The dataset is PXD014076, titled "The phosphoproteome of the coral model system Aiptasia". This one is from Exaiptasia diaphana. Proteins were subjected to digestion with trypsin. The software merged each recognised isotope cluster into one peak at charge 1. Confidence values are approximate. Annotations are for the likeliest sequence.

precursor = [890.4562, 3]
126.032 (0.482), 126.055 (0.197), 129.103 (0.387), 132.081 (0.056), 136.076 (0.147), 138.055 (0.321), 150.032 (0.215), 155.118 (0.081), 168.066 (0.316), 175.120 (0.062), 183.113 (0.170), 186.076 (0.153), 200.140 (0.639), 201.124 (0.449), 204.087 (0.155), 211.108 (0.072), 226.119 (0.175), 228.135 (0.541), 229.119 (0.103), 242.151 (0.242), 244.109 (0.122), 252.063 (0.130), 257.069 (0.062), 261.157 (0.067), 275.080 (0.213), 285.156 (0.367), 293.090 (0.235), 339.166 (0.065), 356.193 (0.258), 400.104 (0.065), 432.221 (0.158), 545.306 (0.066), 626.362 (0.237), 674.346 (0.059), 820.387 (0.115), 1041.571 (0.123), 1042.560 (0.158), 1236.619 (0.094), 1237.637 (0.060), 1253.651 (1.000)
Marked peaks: 261.157 y2 +NK | 432.221 y4 +GN | 545.306 y5 +I | 674.346 y6 +Q[Deamidated] | 1042.560 y10 | 1253.651 y12 +PN | 228.135 b2 +NL | 285.156 b3 +G | 356.193 b4 +A | 129.103 y1-H2O | 1236.619 y12-NH3 | 211.108 b2-NH3 | 339.166 b4-NH3 | 200.140 a2 | 242.151 internal-LQ
First choice: NLGALQFTNDDKVPNGPTLQ[Deamidated]IGNNK
ID confidence: possible, 50%
Alternatives: NLGALQFTNDDKVPN[Deamidated]GPTLQIGNNK, unlikely, 35%
Precursor neutral mass: 2668.347 Da